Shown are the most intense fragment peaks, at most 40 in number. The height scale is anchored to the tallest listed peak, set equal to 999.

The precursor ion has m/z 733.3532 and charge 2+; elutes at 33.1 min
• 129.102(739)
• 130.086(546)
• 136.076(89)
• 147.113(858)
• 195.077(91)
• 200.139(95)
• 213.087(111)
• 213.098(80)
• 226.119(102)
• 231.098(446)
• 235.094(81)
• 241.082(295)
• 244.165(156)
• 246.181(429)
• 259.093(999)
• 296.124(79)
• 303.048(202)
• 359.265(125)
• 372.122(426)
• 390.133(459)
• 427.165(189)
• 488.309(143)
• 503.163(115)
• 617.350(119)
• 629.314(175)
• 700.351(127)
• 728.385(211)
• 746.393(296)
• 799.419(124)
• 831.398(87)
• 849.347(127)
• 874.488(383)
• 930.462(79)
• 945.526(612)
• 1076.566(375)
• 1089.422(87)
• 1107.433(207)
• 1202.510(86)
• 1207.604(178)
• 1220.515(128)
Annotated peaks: 147.113 is y1; 246.181 is y2; 359.265 is y3; 488.309 is y4; 617.350 is y5; 746.393 is y6; 874.488 is y7; 945.526 is y8; 1076.566 is y9; 1207.604 is y10; 259.093 is b2; 390.133 is b3; 849.347 is b7; 1107.433 is b9; 1220.515 is b10; 129.102 is y1-H2O; 130.086 is y1-NH3; 728.385 is y6-H2O; 241.082 is b2-H2O; 372.122 is b3-H2O; 503.163 is b4-H2O; 1089.422 is b9-H2O; 1202.510 is b10-H2O; 231.098 is a2; 200.139 is int AK
Candidates:
1. EEMMAKEEELVK (prob. 0.99)
Chemical formula: C61H104N14O23S2
Backbone bonds with an ion: 10 of 11
Protein match: Myosin-9 (MYH9, P35579)
Position in protein: 845-856
Organism: Homo sapiens
Neutral mass: 1464.692 Da
Termini: one end was not made by the enzyme

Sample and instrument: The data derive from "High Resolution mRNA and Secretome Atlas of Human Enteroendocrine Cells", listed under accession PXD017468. Sample organism: Homo sapiens. Cleavage enzyme: trypsin. Acquisition: HCD on Q Exactive HF.